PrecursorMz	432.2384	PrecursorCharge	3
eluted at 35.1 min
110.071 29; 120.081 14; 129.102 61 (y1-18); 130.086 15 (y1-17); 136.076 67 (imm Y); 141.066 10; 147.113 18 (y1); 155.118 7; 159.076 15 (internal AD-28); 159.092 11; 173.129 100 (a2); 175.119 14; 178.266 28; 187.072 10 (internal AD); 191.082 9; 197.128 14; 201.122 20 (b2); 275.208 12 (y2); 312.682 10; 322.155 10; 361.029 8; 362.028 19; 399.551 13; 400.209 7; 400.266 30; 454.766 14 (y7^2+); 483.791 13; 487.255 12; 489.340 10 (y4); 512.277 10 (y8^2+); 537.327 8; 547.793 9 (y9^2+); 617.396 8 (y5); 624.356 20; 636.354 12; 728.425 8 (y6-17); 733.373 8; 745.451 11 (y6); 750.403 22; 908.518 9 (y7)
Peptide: TVADYQQTIKK
Estimated confidence: 99%
Modifications: none | Cleavages seen: 8 of 10 | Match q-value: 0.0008 | From protein: Dynactin subunit 1 (DCTN1, Q14203) | Location: 509-519 | Observed mass: 1293.693 Da

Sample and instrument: The sample analysed here came from Homo sapiens. The sample: clinical group: acute myeloid leukemia; extract: HLA-bound peptides (immunoprecipitation). The peptides were not produced by a protease digestion step. Fragmentation = HCD.